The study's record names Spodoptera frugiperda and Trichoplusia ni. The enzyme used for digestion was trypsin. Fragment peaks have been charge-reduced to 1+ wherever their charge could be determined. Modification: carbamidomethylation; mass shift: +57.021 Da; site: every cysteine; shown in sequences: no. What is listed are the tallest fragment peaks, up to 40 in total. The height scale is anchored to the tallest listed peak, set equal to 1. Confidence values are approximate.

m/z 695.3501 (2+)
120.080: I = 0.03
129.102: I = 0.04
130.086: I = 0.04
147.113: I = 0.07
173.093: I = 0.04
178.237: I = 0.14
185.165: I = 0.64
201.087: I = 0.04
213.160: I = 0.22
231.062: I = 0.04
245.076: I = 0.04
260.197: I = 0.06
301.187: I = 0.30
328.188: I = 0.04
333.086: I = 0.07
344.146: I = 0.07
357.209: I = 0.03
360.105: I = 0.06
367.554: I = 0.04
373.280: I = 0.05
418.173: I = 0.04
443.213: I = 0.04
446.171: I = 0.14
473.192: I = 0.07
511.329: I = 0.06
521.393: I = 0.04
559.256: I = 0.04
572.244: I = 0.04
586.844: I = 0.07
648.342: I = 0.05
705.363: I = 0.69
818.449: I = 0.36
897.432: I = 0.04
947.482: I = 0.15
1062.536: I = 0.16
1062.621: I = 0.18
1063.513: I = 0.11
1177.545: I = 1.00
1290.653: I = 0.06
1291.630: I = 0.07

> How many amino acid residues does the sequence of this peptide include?
Length: 12 residues.

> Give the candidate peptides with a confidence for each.
VLDDEIGCDIIK (confident, 99%)

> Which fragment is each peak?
{"147.113": "y1", "260.197": "y2", "373.280": "y3", "648.342": "y5", "705.363": "y6", "818.449": "y7", "947.482": "y8", "1177.545": "y10", "213.160": "b2", "328.188": "b3", "443.213": "b4", "129.102": "y1-H2O", "130.086": "y1-NH3", "185.165": "a2", "231.062": "int DD", "245.076": "int DE", "333.086": "int GCD", "344.146": "int LDD", "360.105": "int DDE", "446.171": "int IGCD"}

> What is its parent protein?
KRR1 small subunit processome component (LOC113498520, A0A7E5W170, Trichoplusia ni), residues 116 to 127.